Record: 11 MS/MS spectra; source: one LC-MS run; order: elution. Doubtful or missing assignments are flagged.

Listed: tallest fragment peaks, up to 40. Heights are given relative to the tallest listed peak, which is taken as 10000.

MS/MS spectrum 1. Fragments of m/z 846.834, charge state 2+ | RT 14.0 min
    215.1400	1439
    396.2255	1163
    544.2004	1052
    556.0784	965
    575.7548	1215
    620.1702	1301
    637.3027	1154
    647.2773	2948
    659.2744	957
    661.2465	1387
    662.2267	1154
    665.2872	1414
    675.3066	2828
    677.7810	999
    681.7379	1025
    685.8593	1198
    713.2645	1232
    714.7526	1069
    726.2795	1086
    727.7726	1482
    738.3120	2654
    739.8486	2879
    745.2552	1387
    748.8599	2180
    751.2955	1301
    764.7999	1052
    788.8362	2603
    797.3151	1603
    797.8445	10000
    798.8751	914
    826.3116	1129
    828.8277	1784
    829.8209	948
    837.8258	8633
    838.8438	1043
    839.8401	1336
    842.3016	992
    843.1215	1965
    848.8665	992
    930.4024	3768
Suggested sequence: EIEHSS[Phospho]PPSHS[Phospho]PKT
Confidence: 25%
Other contenders: EIEHSS[Phospho]PPSHSPKT[Phospho] 20%; EIEHS[Phospho]SPPSHS[Phospho]PKT 5%
Too few site-determining ions to place the modification firmly.
Measured neutral mass: 1691.653 Da
Annotation for the leading candidate:
    215.1400	1439 = a2
    396.2255	1163 = none
    544.2004	1052 = none
    556.0784	965 = none
    575.7548	1215 = none
    620.1702	1301 = none
    637.3027	1154 = none
    647.2773	2948 = none
    659.2744	957 = none
    661.2465	1387 = y11++
    662.2267	1154 = none
    665.2872	1414 = b6-H3PO4
    675.3066	2828 = none
    677.7810	999 = none
    681.7379	1025 = none
    685.8593	1198 = none
    713.2645	1232 = none
    714.7526	1069 = none
    726.2795	1086 = none
    727.7726	1482 = none
    738.3120	2654 = b13-H3PO4++
    739.8486	2879 = none
    745.2552	1387 = b6-H2O
    748.8599	2180 = none
    751.2955	1301 = none
    764.7999	1052 = none
    788.8362	2603 = none
    797.3151	1603 = none
    797.8445	10000 = prec-H3PO4++
    798.8751	914 = none
    826.3116	1129 = none
    828.8277	1784 = none
    829.8209	948 = none
    837.8258	8633 = prec-H2O++
    838.8438	1043 = none
    839.8401	1336 = none
    842.3016	992 = b7-H2O
    843.1215	1965 = none
    848.8665	992 = none
    930.4024	3768 = y8

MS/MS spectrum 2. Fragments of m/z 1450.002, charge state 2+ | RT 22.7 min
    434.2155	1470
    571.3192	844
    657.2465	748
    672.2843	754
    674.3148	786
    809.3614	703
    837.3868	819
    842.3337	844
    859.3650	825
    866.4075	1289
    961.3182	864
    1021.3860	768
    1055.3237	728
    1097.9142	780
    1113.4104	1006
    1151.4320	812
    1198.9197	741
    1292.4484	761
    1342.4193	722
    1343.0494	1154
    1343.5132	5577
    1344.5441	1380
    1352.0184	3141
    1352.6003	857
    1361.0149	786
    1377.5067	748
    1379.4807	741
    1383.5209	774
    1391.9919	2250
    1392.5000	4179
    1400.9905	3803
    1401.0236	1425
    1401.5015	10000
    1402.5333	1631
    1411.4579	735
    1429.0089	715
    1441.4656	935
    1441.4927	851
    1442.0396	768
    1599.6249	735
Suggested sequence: AFGES[Phospho]STES[Phospho]DEEEEEGC[Carbamidomethyl]GHTHC[Carbamidomethyl]VR
Confidence: 25%
Other contenders: AFGESS[Phospho]TES[Phospho]DEEEEEGC[Carbamidomethyl]GHTHC[Carbamidomethyl]VR 15%; AFGESST[Phospho]ES[Phospho]DEEEEEGC[Carbamidomethyl]GHTHC[Carbamidomethyl]VR 10%
Too few site-determining ions to place the modification firmly.
Measured neutral mass: 2897.989 Da
Annotation for the leading candidate:
    434.2155	1470 = y3
    571.3192	844 = none
    657.2465	748 = none
    672.2843	754 = none
    674.3148	786 = none
    809.3614	703 = none
    837.3868	819 = none
    842.3337	844 = none
    859.3650	825 = none
    866.4075	1289 = y7
    961.3182	864 = none
    1021.3860	768 = y17-H3PO4++
    1055.3237	728 = none
    1097.9142	780 = none
    1113.4104	1006 = none
    1151.4320	812 = none
    1198.9197	741 = y20-H3PO4++
    1292.4484	761 = none
    1342.4193	722 = none
    1343.0494	1154 = none
    1343.5132	5577 = none
    1344.5441	1380 = none
    1352.0184	3141 = none
    1352.6003	857 = none
    1361.0149	786 = none
    1377.5067	748 = none
    1379.4807	741 = none
    1383.5209	774 = none
    1391.9919	2250 = none
    1392.5000	4179 = none
    1400.9905	3803 = none
    1401.0236	1425 = prec-H3PO4++
    1401.5015	10000 = none
    1402.5333	1631 = none
    1411.4579	735 = none
    1429.0089	715 = none
    1441.4656	935 = none
    1441.4927	851 = prec-NH3++
    1442.0396	768 = none
    1599.6249	735 = y13

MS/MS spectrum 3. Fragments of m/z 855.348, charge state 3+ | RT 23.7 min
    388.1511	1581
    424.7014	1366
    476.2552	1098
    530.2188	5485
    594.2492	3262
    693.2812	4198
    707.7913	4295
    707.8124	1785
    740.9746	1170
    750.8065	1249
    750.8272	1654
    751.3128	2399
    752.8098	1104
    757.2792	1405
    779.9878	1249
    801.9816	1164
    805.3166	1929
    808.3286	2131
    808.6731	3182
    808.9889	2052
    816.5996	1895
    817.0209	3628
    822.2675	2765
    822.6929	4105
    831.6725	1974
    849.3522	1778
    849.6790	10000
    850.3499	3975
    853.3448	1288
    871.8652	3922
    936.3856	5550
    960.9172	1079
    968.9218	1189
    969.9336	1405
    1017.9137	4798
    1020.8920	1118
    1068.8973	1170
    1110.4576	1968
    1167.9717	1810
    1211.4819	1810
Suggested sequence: AASDGQYENQSPEATS[Phospho]PRS[Phospho]PGVR
Confidence: 60%
Other contenders: AASDGQYENQS[Phospho]PEATSPRS[Phospho]PGVR 10%; AASDGQYENQS[Phospho]PEATS[Phospho]PRSPGVR 5%; AASDGQYENQSPEAT[Phospho]SPRS[Phospho]PGVR 5%
Too few site-determining ions to place the modification firmly.
From protein: Tensin-1 (TNS1, Q9HBL0) | Position in protein: 1022-1044 | Protein's organism: Homo sapiens | Measured neutral mass: 2563.022 Da
Annotation for the leading candidate:
    388.1511	1581 = none
    424.7014	1366 = none
    476.2552	1098 = none
    530.2188	5485 = b6
    594.2492	3262 = y10++
    693.2812	4198 = b7
    707.7913	4295 = none
    707.8124	1785 = none
    740.9746	1170 = none
    750.8065	1249 = y13++
    750.8272	1654 = none
    751.3128	2399 = none
    752.8098	1104 = none
    757.2792	1405 = none
    779.9878	1249 = none
    801.9816	1164 = none
    805.3166	1929 = none
    808.3286	2131 = none
    808.6731	3182 = none
    808.9889	2052 = none
    816.5996	1895 = none
    817.0209	3628 = none
    822.2675	2765 = none
    822.6929	4105 = prec-H3PO4+++
    831.6725	1974 = y22+++
    849.3522	1778 = prec-H2O+++
    849.6790	10000 = prec-NH3+++
    850.3499	3975 = none
    853.3448	1288 = none
    871.8652	3922 = y15++
    936.3856	5550 = none
    960.9172	1079 = none
    968.9218	1189 = y17-H3PO4++
    969.9336	1405 = none
    1017.9137	4798 = y17++
    1020.8920	1118 = none
    1068.8973	1170 = b19++
    1110.4576	1968 = y19++
    1167.9717	1810 = y20++
    1211.4819	1810 = y21++

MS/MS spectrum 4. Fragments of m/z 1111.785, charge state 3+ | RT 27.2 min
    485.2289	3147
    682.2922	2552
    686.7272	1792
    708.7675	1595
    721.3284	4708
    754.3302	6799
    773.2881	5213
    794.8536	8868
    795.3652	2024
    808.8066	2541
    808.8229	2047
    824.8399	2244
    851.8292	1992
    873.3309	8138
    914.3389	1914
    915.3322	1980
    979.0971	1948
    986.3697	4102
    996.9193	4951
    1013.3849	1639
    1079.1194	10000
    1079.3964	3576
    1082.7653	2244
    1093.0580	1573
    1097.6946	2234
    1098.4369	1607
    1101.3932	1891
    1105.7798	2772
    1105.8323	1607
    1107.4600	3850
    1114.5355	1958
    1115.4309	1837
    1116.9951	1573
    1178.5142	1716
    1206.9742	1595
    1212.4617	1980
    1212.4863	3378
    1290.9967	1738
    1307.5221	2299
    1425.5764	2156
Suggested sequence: RC[Carbamidomethyl]PAPGDTQHS[Phospho]EEAEPEPSQEAESGSWER
Confidence: 55%
Other contenders: RC[Carbamidomethyl]PAPGDT[Phospho]QHSEEAEPEPSQEAESGSWER 35%
Too few site-determining ions to place the modification firmly.
From protein: Mucin-5AC (MUC5AC, P98088) | Position in protein: 5618-5646 | Protein's organism: Homo sapiens | Measured neutral mass: 3332.333 Da
Annotation for the leading candidate:
    485.2289	3147 = b4
    682.2922	2552 = none
    686.7272	1792 = none
    708.7675	1595 = b12++
    721.3284	4708 = y6
    754.3302	6799 = b7
    773.2881	5213 = b13++
    794.8536	8868 = y14++
    795.3652	2024 = none
    808.8066	2541 = b14++
    808.8229	2047 = none
    824.8399	2244 = none
    851.8292	1992 = none
    873.3309	8138 = b15++
    914.3389	1914 = none
    915.3322	1980 = none
    979.0971	1948 = none
    986.3697	4102 = b17++
    996.9193	4951 = none
    1013.3849	1639 = none
    1079.1194	10000 = prec-H3PO4+++
    1079.3964	3576 = none
    1082.7653	2244 = none
    1093.0580	1573 = none
    1097.6946	2234 = none
    1098.4369	1607 = y19-H2O++
    1101.3932	1891 = none
    1105.7798	2772 = prec-H2O+++
    1105.8323	1607 = none
    1107.4600	3850 = none
    1114.5355	1958 = none
    1115.4309	1837 = none
    1116.9951	1573 = none
    1178.5142	1716 = y10
    1206.9742	1595 = b21++
    1212.4617	1980 = none
    1212.4863	3378 = none
    1290.9967	1738 = none
    1307.5221	2299 = none
    1425.5764	2156 = none

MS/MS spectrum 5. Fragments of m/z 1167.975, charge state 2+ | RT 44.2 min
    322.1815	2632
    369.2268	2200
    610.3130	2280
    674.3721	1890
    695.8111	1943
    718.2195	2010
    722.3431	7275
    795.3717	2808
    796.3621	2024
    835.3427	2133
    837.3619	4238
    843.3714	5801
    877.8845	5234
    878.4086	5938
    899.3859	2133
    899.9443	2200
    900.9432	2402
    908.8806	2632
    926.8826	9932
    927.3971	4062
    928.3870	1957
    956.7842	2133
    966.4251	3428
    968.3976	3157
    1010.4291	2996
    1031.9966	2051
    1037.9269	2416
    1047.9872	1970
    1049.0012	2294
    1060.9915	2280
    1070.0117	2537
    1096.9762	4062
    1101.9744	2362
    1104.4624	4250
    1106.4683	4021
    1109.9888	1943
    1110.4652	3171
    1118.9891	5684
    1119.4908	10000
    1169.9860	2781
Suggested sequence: LSTT[Phospho]PSPTSS[Phospho]LHEDGVEDFR
Confidence: 40%
Other contenders: LSTT[Phospho]PSPT[Phospho]SSLHEDGVEDFR 15%; LSTT[Phospho]PS[Phospho]PTSSLHEDGVEDFR 15%; LSTT[Phospho]PSPTS[Phospho]SLHEDGVEDFR 10%
Too few site-determining ions to place the modification firmly.
Measured neutral mass: 2333.935 Da
Annotation for the leading candidate:
    322.1815	2632 = y2
    369.2268	2200 = none
    610.3130	2280 = none
    674.3721	1890 = none
    695.8111	1943 = none
    718.2195	2010 = none
    722.3431	7275 = y6
    795.3717	2808 = none
    796.3621	2024 = none
    835.3427	2133 = none
    837.3619	4238 = y7
    843.3714	5801 = none
    877.8845	5234 = y16-H3PO4++
    878.4086	5938 = none
    899.3859	2133 = none
    899.9443	2200 = none
    900.9432	2402 = none
    908.8806	2632 = none
    926.8826	9932 = y16++
    927.3971	4062 = none
    928.3870	1957 = none
    956.7842	2133 = none
    966.4251	3428 = y8
    968.3976	3157 = y17-H3PO4++
    1010.4291	2996 = none
    1031.9966	2051 = none
    1037.9269	2416 = none
    1047.9872	1970 = none
    1049.0012	2294 = none
    1060.9915	2280 = none
    1070.0117	2537 = none
    1096.9762	4062 = none
    1101.9744	2362 = none
    1104.4624	4250 = none
    1106.4683	4021 = none
    1109.9888	1943 = none
    1110.4652	3171 = none
    1118.9891	5684 = prec-H3PO4++
    1119.4908	10000 = prec-H3PO4++ 13C
    1169.9860	2781 = none

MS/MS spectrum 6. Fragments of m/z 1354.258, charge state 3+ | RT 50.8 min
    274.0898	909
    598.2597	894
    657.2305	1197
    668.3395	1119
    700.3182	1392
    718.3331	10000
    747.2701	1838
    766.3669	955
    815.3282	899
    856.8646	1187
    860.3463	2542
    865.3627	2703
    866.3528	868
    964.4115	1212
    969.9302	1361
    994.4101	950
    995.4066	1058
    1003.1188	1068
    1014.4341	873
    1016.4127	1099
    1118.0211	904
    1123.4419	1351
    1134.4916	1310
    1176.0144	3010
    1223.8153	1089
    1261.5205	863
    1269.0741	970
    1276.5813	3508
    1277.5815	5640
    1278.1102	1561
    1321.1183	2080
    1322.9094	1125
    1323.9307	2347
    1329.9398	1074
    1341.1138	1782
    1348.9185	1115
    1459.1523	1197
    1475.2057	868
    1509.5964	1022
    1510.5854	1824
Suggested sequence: NQMGDSNISS[Phospho]PGLQPSTQLSNLGSTETLEEM[Oxidation]PSGSQDK
Confidence: 50%
Other contenders: NQMGDSNIS[Phospho]SPGLQPSTQLSNLGSTETLEEM[Oxidation]PSGSQDK 10%
Too few site-determining ions to place the modification firmly.
Measured neutral mass: 4059.752 Da
Annotation for the leading candidate:
    274.0898	909 = none
    598.2597	894 = none
    657.2305	1197 = none
    668.3395	1119 = none
    700.3182	1392 = y7-H2O
    718.3331	10000 = y7
    747.2701	1838 = b7
    766.3669	955 = none
    815.3282	899 = none
    856.8646	1187 = none
    860.3463	2542 = b8
    865.3627	2703 = y8
    866.3528	868 = none
    964.4115	1212 = none
    969.9302	1361 = y18++
    994.4101	950 = y9
    995.4066	1058 = y9 13C
    1003.1188	1068 = none
    1014.4341	873 = none
    1016.4127	1099 = b10-H3PO4
    1118.0211	904 = none
    1123.4419	1351 = y10
    1134.4916	1310 = none
    1176.0144	3010 = y22-NH3++
    1223.8153	1089 = none
    1261.5205	863 = none
    1269.0741	970 = none
    1276.5813	3508 = y24++
    1277.5815	5640 = none
    1278.1102	1561 = none
    1321.1183	2080 = none
    1322.9094	1125 = none
    1323.9307	2347 = none
    1329.9398	1074 = none
    1341.1138	1782 = none
    1348.9185	1115 = none
    1459.1523	1197 = none
    1475.2057	868 = none
    1509.5964	1022 = b14
    1510.5854	1824 = none

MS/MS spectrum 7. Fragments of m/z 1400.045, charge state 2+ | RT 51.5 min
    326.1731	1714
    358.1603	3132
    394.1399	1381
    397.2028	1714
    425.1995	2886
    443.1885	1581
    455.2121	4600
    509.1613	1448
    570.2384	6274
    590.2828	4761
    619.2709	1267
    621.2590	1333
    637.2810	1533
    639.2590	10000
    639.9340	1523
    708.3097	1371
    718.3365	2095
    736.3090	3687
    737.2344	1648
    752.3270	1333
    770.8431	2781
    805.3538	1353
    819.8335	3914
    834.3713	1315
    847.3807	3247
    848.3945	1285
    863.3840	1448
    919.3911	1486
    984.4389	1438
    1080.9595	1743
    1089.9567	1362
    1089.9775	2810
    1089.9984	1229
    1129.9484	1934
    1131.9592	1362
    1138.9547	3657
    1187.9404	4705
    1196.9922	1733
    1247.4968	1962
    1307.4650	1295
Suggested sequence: [Gln->pyro-Glu]-QEAIPDLEDS[Phospho]PPVSDS[Phospho]EEQQESAR
Confidence: 60%
Other contenders: [Gln->pyro-Glu]-QEAIPDLEDS[Phospho]PPVS[Phospho]DSEEQQESAR 30%
Too few site-determining ions to place the modification firmly.
From protein: Death-inducer obliterator 1 (DIDO1, Q9BTC0) | Position in protein: 796-819 | Protein's organism: Homo sapiens | Measured neutral mass: 2798.075 Da
Annotation for the leading candidate:
    326.1731	1714 = none
    358.1603	3132 = int. DLE
    394.1399	1381 = none
    397.2028	1714 = a4
    425.1995	2886 = b4
    443.1885	1581 = none
    455.2121	4600 = int. PDLE
    509.1613	1448 = none
    570.2384	6274 = int. PDLED
    590.2828	4761 = y5
    619.2709	1267 = b6-H2O
    621.2590	1333 = none
    637.2810	1533 = b6
    639.2590	10000 = none
    639.9340	1523 = none
    708.3097	1371 = none
    718.3365	2095 = y6
    736.3090	3687 = none
    737.2344	1648 = int. PDLEDS[Phospho]
    752.3270	1333 = none
    770.8431	2781 = y14-H3PO4++
    805.3538	1353 = none
    819.8335	3914 = y14++
    834.3713	1315 = none
    847.3807	3247 = y7
    848.3945	1285 = none
    863.3840	1448 = none
    919.3911	1486 = none
    984.4389	1438 = none
    1080.9595	1743 = none
    1089.9567	1362 = none
    1089.9775	2810 = none
    1089.9984	1229 = none
    1129.9484	1934 = none
    1131.9592	1362 = none
    1138.9547	3657 = y20-H3PO4++
    1187.9404	4705 = y20++
    1196.9922	1733 = none
    1247.4968	1962 = y11-H3PO4
    1307.4650	1295 = none

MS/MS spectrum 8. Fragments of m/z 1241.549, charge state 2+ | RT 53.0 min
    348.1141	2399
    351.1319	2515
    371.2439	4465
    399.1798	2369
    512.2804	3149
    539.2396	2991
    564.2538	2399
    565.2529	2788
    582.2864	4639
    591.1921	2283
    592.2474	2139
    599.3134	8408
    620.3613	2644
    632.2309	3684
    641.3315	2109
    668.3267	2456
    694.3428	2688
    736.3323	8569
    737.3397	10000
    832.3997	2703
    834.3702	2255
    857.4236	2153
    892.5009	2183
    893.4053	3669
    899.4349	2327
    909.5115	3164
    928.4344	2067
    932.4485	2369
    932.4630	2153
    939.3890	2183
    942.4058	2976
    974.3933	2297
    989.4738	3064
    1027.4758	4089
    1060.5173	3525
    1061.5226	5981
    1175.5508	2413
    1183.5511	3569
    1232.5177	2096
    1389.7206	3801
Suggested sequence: GNLNLSPTS[Phospho]PETMAGPVPTS[Phospho]PVR
Confidence: 60%
Other contenders: GNLNLSPTSPET[Phospho]MAGPVPTS[Phospho]PVR 15%; GNLNLSPT[Phospho]SPETMAGPVPTS[Phospho]PVR 10%
Too few site-determining ions to place the modification firmly.
From protein: Intermembrane lipid transfer protein VPS13B (VPS13B, Q7Z7G8) | Position in protein: 1244-1266 | Protein's organism: Homo sapiens | Measured neutral mass: 2481.083 Da
Annotation for the leading candidate:
    348.1141	2399 = none
    351.1319	2515 = none
    371.2439	4465 = y3
    399.1798	2369 = none
    512.2804	3149 = b5
    539.2396	2991 = none
    564.2538	2399 = none
    565.2529	2788 = none
    582.2864	4639 = b6-NH3
    591.1921	2283 = none
    592.2474	2139 = none
    599.3134	8408 = b6
    620.3613	2644 = none
    632.2309	3684 = none
    641.3315	2109 = none
    668.3267	2456 = none
    694.3428	2688 = none
    736.3323	8569 = y6
    737.3397	10000 = none
    832.3997	2703 = none
    834.3702	2255 = none
    857.4236	2153 = none
    892.5009	2183 = none
    893.4053	3669 = y17-H3PO4++
    899.4349	2327 = none
    909.5115	3164 = none
    928.4344	2067 = none
    932.4485	2369 = none
    932.4630	2153 = y8
    939.3890	2183 = none
    942.4058	2976 = y17++
    974.3933	2297 = none
    989.4738	3064 = y9
    1027.4758	4089 = none
    1060.5173	3525 = y10
    1061.5226	5981 = none
    1175.5508	2413 = none
    1183.5511	3569 = none
    1232.5177	2096 = none
    1389.7206	3801 = none

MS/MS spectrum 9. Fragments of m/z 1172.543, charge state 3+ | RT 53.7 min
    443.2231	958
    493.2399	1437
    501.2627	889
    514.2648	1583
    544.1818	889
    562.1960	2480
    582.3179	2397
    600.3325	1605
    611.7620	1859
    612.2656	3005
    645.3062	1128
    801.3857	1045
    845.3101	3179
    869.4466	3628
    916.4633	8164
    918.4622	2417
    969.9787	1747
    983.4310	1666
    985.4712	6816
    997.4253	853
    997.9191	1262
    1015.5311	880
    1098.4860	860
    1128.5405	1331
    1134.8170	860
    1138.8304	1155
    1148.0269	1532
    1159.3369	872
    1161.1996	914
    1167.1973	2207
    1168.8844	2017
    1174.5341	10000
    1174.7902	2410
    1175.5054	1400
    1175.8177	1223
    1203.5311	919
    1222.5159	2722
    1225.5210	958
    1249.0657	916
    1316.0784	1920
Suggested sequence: QFIAAQNLGPASGHGTPASSPSSS[Phospho]SLPSPM[Oxidation]SPTPR
Confidence: 15%
Other contenders: QFIAAQNLGPASGHGTPASSPSSSS[Phospho]LPSPM[Oxidation]SPTPR 15%; QFIAAQNLGPASGHGTPASS[Phospho]PSSSSLPSPM[Oxidation]SPTPR 10%; QFIAAQNLGPASGHGTPASSPSS[Phospho]SSLPSPM[Oxidation]SPTPR 10%
Too few site-determining ions to place the modification firmly.
Measured neutral mass: 3514.607 Da
Annotation for the leading candidate:
    443.2231	958 = b4-NH3
    493.2399	1437 = y9++
    501.2627	889 = none
    514.2648	1583 = b5-NH3
    544.1818	889 = none
    562.1960	2480 = none
    582.3179	2397 = none
    600.3325	1605 = none
    611.7620	1859 = none
    612.2656	3005 = none
    645.3062	1128 = none
    801.3857	1045 = y7
    845.3101	3179 = none
    869.4466	3628 = b8-NH3
    916.4633	8164 = none
    918.4622	2417 = none
    969.9787	1747 = none
    983.4310	1666 = y19++
    985.4712	6816 = y9
    997.4253	853 = none
    997.9191	1262 = none
    1015.5311	880 = none
    1098.4860	860 = none
    1128.5405	1331 = none
    1134.8170	860 = none
    1138.8304	1155 = none
    1148.0269	1532 = none
    1159.3369	872 = none
    1161.1996	914 = none
    1167.1973	2207 = none
    1168.8844	2017 = none
    1174.5341	10000 = none
    1174.7902	2410 = none
    1175.5054	1400 = none
    1175.8177	1223 = none
    1203.5311	919 = none
    1222.5159	2722 = none
    1225.5210	958 = none
    1249.0657	916 = none
    1316.0784	1920 = none

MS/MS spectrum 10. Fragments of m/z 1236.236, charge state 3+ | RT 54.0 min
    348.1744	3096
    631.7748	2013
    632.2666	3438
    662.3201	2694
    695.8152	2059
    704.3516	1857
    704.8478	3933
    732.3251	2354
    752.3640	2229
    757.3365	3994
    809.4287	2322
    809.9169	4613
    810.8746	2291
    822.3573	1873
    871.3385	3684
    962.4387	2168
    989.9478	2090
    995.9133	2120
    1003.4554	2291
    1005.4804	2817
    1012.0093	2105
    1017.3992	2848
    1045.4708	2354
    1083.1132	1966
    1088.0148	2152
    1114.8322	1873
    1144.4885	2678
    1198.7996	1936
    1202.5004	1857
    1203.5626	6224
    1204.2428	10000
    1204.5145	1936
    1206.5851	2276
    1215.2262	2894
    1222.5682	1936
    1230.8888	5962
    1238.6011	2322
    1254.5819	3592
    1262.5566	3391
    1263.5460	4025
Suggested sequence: HNLFEDNM[Oxidation]ALPSESVSSLTDLKPPTGSNQAS[Phospho]PAR
Confidence: 45%
Other contenders: HNLFEDNM[Oxidation]ALPSESVSSLTDLKPPTGS[Phospho]NQASPAR 10%
Too few site-determining ions to place the modification firmly.
Measured neutral mass: 3705.686 Da
Annotation for the leading candidate:
    348.1744	3096 = none
    631.7748	2013 = y12++
    632.2666	3438 = none
    662.3201	2694 = none
    695.8152	2059 = y13++
    704.3516	1857 = none
    704.8478	3933 = none
    732.3251	2354 = none
    752.3640	2229 = y14++
    757.3365	3994 = none
    809.4287	2322 = none
    809.9169	4613 = none
    810.8746	2291 = none
    822.3573	1873 = none
    871.3385	3684 = none
    962.4387	2168 = none
    989.9478	2090 = none
    995.9133	2120 = none
    1003.4554	2291 = none
    1005.4804	2817 = none
    1012.0093	2105 = none
    1017.3992	2848 = b8
    1045.4708	2354 = none
    1083.1132	1966 = none
    1088.0148	2152 = y21-H2O++
    1114.8322	1873 = y31+++
    1144.4885	2678 = none
    1198.7996	1936 = none
    1202.5004	1857 = none
    1203.5626	6224 = prec-H3PO4+++
    1204.2428	10000 = none
    1204.5145	1936 = none
    1206.5851	2276 = none
    1215.2262	2894 = none
    1222.5682	1936 = none
    1230.8888	5962 = none
    1238.6011	2322 = none
    1254.5819	3592 = none
    1262.5566	3391 = y12
    1263.5460	4025 = none

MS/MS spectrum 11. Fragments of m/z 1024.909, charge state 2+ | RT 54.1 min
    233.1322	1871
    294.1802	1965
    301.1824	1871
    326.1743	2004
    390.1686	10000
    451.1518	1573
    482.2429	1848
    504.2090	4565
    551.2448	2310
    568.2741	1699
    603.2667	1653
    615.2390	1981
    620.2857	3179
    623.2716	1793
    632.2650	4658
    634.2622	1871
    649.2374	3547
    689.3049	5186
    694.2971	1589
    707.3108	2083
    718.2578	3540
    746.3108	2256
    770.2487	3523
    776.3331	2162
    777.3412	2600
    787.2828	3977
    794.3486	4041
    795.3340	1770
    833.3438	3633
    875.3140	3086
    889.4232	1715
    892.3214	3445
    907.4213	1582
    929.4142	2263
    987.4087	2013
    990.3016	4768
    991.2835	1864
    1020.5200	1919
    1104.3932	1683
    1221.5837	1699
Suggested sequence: M[Oxidation]LENQNSLLSSS[Phospho]S[Phospho]GMFK
Confidence: 45%
Other contenders: M[Oxidation]LENQNSLLS[Phospho]SSS[Phospho]GMFK 20%; M[Oxidation]LENQNSLLSS[Phospho]SS[Phospho]GMFK 10%; M[Oxidation]LENQNSLLS[Phospho]SS[Phospho]SGMFK 10%
Too few site-determining ions to place the modification firmly.
From protein: Monocarboxylate transporter 10 (SLC16A10, Q8TF71) | Position in protein: 492-508 | Protein's organism: Homo sapiens | Measured neutral mass: 2047.803 Da
Annotation for the leading candidate:
    233.1322	1871 = a2
    294.1802	1965 = y2
    301.1824	1871 = none
    326.1743	2004 = none
    390.1686	10000 = b3
    451.1518	1573 = none
    482.2429	1848 = y4
    504.2090	4565 = b4
    551.2448	2310 = none
    568.2741	1699 = b5-CH4SO
    603.2667	1653 = y11-H3PO4++
    615.2390	1981 = b5-NH3
    620.2857	3179 = none
    623.2716	1793 = none
    632.2650	4658 = b5
    634.2622	1871 = none
    649.2374	3547 = y5
    689.3049	5186 = none
    694.2971	1589 = none
    707.3108	2083 = none
    718.2578	3540 = y6-H3PO4
    746.3108	2256 = b6
    770.2487	3523 = none
    776.3331	2162 = none
    777.3412	2600 = none
    787.2828	3977 = none
    794.3486	4041 = none
    795.3340	1770 = none
    833.3438	3633 = b7
    875.3140	3086 = none
    889.4232	1715 = none
    892.3214	3445 = y8-H3PO4
    907.4213	1582 = none
    929.4142	2263 = none
    987.4087	2013 = none
    990.3016	4768 = y8
    991.2835	1864 = none
    1020.5200	1919 = none
    1104.3932	1683 = none
    1221.5837	1699 = none

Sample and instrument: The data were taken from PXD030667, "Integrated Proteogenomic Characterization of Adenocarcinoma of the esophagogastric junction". The sample comes from Homo sapiens. Enzyme: trypsin. Source instrument: autoflex.